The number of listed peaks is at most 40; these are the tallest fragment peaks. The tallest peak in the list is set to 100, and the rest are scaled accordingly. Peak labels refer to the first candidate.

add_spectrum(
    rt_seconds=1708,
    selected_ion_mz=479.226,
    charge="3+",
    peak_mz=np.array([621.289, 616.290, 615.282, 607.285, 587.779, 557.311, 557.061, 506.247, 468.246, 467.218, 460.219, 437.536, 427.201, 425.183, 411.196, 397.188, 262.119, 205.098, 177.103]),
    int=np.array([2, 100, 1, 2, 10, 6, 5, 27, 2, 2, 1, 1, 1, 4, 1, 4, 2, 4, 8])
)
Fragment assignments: y4 at 468.246, y10(2+) at 506.247, y11(2+) +Y at 587.779, y12(2+) +G at 616.290, y12(3+) at 411.196, y13(3+) +F at 460.219, b2 +GF at 205.098, b3 +G at 262.119, b4 +Y at 425.183, b9(2+) at 427.201, y12-18(2+) at 607.285, b12-18(2+) at 621.289, a2 at 177.103, a4 at 397.188
Peptide call: GFGYGGRASDYKSA, probability 90%
Modified residues: none; Calculated monoisotopic mass: 1434.6528 Da; Intensity explained: 91%; Bonds covered: 6 of 13; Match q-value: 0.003; From protein: Myelin basic protein (MBP, P02686); Location: 258-271; Taxon: Homo sapiens; Order taken from the database: G5-S9, Y11-A14

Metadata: Source species: Homo sapiens. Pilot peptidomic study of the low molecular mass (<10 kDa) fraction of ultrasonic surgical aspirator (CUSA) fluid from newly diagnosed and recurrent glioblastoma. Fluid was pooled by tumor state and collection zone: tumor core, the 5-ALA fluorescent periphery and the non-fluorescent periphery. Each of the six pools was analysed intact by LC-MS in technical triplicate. Conditions of this sample: material: CUSA fluid from 5-ALA positive periphery; clinical group: recurrent glioblastoma; extract: <10 kDa filtrate, intact peptides (FASP); pooling: pooled across patients. No protease step here; the peptides were measured undigested. Data acquired on LTQ Orbitrap Elite.